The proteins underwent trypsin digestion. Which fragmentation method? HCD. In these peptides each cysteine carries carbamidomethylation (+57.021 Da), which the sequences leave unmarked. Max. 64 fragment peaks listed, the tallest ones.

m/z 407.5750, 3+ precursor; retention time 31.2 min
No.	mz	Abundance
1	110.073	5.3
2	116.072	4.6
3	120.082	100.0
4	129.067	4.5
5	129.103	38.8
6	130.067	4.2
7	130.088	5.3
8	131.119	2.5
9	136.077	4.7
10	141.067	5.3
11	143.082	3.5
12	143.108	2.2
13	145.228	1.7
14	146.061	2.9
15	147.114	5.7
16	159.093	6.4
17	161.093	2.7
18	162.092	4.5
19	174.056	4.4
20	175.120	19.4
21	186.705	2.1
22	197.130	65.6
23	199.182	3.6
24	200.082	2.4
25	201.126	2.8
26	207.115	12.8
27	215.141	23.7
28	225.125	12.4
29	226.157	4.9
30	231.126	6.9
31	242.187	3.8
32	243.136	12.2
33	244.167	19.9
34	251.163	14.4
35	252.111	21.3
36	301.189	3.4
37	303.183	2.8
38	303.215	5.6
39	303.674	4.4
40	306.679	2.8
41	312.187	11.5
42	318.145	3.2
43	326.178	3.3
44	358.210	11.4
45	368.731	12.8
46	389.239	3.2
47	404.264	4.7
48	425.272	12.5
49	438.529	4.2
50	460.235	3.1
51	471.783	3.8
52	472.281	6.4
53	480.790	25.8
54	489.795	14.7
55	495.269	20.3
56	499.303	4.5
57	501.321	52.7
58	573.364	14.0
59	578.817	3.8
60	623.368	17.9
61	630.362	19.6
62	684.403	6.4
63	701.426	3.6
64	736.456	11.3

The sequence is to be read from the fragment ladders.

The neutral mass calculated from the precursor m/z 407.5750 and charge 3+ is 1219.703 Da.

y series, read from the C-terminus, starting from water plus a proton (19.018):
y1 147.114: +128.096 = K
y2 244.167: +97.053 = P
y3 358.210: +114.043 = N
y4 495.269: +137.059 = H
y5 623.368: +128.099 = K
y6 736.456: +113.088 = L/I
Last y -> MH+ (whole peptide): 484.25 = a gap of unknown composition

Reading, N- to C-terminus: [gap 484.25]LKHNPK (unresolved stretches are given as masses). Any L could be I.

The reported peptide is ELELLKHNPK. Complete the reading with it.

- ELEL: calculated 484.253, observed 484.25
Its calculated mass is 1219.692 Da, and the precursor gives 1219.703.

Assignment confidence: 99%
Fragment annotation:
mz,ion
110.073,imm(H)
129.103,y1-H2O+
130.088,y1-NH3+
147.114,y1+
215.141,a2+
225.125,b2-H2O+
226.157,y2-H2O+
243.136,b2+
244.167,y2+
303.674,y5-NH3++
312.187,y5++
358.210,y3+
368.731,y6++
425.272,y7++
480.790,y8-H2O++
489.795,y8++
495.269,y4+
623.368,y5+
736.456,y6+